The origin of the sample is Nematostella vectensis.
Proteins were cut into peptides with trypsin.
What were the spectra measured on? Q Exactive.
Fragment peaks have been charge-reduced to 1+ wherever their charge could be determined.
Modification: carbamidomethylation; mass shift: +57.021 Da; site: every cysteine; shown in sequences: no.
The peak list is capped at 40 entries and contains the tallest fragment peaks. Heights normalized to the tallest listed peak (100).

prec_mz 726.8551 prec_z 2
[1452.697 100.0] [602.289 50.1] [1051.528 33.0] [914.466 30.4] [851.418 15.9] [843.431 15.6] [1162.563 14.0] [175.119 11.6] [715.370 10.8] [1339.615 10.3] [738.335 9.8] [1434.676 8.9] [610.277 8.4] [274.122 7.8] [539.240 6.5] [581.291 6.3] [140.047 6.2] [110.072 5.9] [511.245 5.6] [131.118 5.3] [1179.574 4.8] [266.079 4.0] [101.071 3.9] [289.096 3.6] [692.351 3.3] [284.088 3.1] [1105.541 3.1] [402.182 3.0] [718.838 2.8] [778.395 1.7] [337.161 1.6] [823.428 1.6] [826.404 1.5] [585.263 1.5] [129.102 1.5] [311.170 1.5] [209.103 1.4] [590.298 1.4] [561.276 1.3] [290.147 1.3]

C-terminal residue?
Arginine, i.e. R.

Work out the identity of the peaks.
175.119 is y1 +R; 290.147 is y2 +D; 602.289 is y5 +PQS; 715.370 is y6 +I; 843.431 is y7 +Q; 914.466 is y8 +A; 1051.528 is y9 +H; 590.298 is y10++ +Q; 1339.615 is y11 +C; 274.122 is b2 +LC; 402.182 is b3 +Q; 539.240 is b4 +H; 610.277 is b5 +A; 738.335 is b6 +Q; 851.418 is b7 +I; 585.263 is y5-NH3; 826.404 is y7-NH3; 1162.563 is y10-NH3; 581.291 is y10-H2O++; 511.245 is a4; 823.428 is a7; 1452.697 is p; 209.103 is int. HA; 289.096 is int. CQ; 337.161 is int. QHA; 101.071 is imm(Q); 110.072 is imm(H)

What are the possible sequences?
1. LCQHAQIPQSDR, 99%

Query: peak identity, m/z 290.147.
That's y2 at m/z 290.147, in other words the last 2 residues (DR), charge 1+.

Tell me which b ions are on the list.
b2, b3, b4, b5, b6 and b7.

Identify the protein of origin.
Syntaxin binding protein 1 (NEMVEDRAFT_v1g98056, A7RYS1), residues 400 to 411.

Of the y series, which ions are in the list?
y1, y2, y5, y6, y7, y8, y9, y10 and y11.